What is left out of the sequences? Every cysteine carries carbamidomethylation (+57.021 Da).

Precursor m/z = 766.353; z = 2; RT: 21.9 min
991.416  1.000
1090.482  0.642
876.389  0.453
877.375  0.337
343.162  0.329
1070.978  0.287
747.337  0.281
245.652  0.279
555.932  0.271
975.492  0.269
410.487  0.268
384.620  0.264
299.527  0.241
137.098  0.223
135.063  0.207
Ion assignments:
ion	m/z
y8+	747.34
y9+ +E	876.39
y10+ +D	991.42
y11+ +V	1090.48
b4+	343.16
Assignment: LGGDVVDESGADGGQR
Probability correct: 0.90
Modifications: none
Chemical formula: C60H98N20O27
Calculated monoisotopic mass: 1530.6910 Da
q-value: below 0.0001
Neutral mass: 1530.691 Da
Stretches of unproven order: L1-D4, S9-R16

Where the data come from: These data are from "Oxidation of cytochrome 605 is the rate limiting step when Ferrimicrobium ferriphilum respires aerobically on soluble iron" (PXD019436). In terms of species, the sample is from Ferrimicrobium acidiphilum DSM 19497. Cleaved with trypsin. The spectra come from Orbitrap Fusion, and fragmentation was by HCD.